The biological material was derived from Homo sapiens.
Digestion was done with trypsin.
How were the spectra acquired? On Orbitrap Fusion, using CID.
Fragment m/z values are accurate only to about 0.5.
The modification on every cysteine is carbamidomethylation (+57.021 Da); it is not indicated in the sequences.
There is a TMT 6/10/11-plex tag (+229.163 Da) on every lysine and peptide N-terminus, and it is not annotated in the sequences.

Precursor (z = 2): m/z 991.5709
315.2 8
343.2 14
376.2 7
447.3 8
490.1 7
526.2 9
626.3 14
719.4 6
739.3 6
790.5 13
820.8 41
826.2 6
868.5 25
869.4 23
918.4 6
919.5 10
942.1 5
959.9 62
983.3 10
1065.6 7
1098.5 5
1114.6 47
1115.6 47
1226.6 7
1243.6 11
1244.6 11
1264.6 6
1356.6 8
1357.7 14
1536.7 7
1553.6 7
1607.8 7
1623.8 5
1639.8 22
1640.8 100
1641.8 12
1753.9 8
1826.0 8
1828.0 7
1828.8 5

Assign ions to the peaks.
y1 at 376.2, y2 at 490.1, y4 at 719.4, y5 at 790.5, y6 at 918.4, y8 at 1114.6, y9 at 1243.6, y10 at 1356.6, y13 at 1639.8, y13++ at 820.8, b1 at 343.2, b4 at 626.3, b5 at 739.3, b6 at 868.5, y9-NH3 at 1226.6, a1 at 315.2, precursor-NH3++ at 983.3

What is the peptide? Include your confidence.
* LPGELEPVQATQNK: near certain, 99%

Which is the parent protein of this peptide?
Eukaryotic translation initiation factor 3 subunit G (EIF3G, O75821), residues 196 to 209.

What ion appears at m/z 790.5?
m/z 790.5 represents y5, namely the last 5 residues (ATQNK), charge 1+.

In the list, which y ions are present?
y1, y2, y4, y5, y6, y8, y9, y10 and y13.

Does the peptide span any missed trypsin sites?
Count: 0.